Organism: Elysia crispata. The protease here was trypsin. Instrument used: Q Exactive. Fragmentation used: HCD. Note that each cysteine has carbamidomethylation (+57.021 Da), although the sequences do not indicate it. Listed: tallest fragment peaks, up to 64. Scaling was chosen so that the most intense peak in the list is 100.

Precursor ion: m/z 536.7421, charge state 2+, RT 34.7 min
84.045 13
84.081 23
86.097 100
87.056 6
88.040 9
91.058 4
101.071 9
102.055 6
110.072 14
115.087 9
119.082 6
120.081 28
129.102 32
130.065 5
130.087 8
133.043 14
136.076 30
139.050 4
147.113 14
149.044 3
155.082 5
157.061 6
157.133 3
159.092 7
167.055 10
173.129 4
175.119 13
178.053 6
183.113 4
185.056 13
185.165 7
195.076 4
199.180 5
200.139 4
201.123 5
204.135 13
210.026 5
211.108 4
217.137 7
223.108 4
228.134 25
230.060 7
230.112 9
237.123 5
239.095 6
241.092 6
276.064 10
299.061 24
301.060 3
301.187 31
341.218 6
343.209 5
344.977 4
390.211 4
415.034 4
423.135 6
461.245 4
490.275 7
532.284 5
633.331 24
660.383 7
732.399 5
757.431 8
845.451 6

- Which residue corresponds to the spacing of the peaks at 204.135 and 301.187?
  The spacing of 97.052 matches proline (P), whose residue mass is 97.053.

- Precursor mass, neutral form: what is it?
  From (m/z − 1.00728) × 2 we get 1071.470 Da.

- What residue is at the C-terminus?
  It is lysine (K).

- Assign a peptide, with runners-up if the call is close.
  * CDFTTFPGK 0.99

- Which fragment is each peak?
  84.08: immonium K-NH3; 88.04: immonium D; 120.08: immonium F; 129.10: y1-H2O; 130.09: y1-NH3; 133.04: a1; 147.11: y1; 204.14: y2; 276.06: b2; 301.19: y3; 390.21: y7-H2O^2+; 423.14: b3; 532.28: y5-NH3; 633.33: y6-NH3

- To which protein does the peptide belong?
  Uncharacterized protein (RRG08_036872, A0AAE1E7G2), residues 1490 to 1498 (not unique: other genes encoding it, 2).

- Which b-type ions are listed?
  b2 and b3.

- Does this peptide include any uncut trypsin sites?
  Missed sites: 0.